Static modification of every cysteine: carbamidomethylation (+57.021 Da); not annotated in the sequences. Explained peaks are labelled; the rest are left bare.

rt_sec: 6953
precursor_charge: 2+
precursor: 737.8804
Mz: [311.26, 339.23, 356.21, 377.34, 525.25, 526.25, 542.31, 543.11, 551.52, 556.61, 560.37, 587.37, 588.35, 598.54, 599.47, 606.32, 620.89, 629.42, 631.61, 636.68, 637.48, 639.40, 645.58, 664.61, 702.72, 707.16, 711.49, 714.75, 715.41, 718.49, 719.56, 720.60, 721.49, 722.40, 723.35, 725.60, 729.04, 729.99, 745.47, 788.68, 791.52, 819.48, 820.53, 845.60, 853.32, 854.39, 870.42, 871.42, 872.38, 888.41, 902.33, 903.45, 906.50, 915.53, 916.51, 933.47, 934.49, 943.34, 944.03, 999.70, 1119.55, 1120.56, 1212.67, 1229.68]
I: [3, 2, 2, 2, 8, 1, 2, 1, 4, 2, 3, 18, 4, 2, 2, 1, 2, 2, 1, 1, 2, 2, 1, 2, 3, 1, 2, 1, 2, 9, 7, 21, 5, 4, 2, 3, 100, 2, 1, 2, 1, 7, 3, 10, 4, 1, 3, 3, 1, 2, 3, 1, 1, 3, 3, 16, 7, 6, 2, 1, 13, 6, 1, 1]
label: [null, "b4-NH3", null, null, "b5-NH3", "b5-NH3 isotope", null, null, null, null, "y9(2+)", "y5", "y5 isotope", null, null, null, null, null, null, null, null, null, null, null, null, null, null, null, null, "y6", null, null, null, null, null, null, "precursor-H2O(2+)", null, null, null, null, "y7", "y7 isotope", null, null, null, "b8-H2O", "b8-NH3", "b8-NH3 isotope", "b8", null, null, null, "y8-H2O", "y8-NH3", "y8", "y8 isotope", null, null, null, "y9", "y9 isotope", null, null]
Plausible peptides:
1. QGGIWNTMPLMVK (prob. 99%)
Modifications: none; Monoisotopic mass: 1473.7472 Da; Precursor error: -0.7 ppm; Cleavages seen: 5 of 12; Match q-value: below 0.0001; Observed mass: 1473.746 Da

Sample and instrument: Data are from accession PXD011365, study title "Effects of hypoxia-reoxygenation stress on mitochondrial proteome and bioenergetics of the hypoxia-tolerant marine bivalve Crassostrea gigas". The sample material stems from Magallana gigas. Recorded for this sample: material: gill mitochondria; extract: phosphoprotein-enriched mitochondrial proteins. Digested with trypsin. Fragmented by CID. The fragment scans are low resolution (about ±0.5 m/z).